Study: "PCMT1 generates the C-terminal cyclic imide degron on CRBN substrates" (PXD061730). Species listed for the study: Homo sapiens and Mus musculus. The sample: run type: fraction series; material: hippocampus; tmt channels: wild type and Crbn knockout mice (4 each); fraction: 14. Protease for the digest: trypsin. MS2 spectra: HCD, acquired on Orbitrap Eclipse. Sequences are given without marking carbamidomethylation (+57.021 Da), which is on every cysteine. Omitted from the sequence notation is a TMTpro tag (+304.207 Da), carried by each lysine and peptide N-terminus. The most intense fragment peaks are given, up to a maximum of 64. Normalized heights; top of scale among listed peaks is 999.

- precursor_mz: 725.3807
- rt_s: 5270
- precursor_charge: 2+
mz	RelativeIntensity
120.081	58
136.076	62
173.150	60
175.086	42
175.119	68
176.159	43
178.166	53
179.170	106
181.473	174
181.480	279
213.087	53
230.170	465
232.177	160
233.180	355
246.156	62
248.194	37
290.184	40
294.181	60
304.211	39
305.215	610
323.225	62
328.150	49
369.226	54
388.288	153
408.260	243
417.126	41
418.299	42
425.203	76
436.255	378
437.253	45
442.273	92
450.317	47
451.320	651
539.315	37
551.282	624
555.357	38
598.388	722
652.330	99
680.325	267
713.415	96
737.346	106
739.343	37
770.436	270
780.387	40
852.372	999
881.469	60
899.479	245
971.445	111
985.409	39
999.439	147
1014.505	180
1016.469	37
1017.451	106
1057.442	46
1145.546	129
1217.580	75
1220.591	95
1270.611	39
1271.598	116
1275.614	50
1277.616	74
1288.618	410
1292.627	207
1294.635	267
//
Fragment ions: y1 +K 451.32, y2 +F 598.39, y3 +N(+0.98) 713.42, y4 +G 770.44, y5 +E 899.48, y6 +D 1014.51, b1 +M 436.26, b2 +D 551.28, b3 +E 680.33, b4 +G 737.35, b5 +N(+0.98) 852.37, b6 +F 999.44, y5-H2O 881.47, a1 408.26, a3 652.33, a6 971.45, int. DEGN(+0.98) 417.13, immonium F 120.08, whole tag 305.22
Rank 1: MDEGN(+0.98)FK (99%)
Modifications: deamidation on N5 | Bond coverage: 6 of 6 | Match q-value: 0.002 | Organism: Mus musculus | Observed mass: 1448.747 Da | Order not fixed by the main ion series: none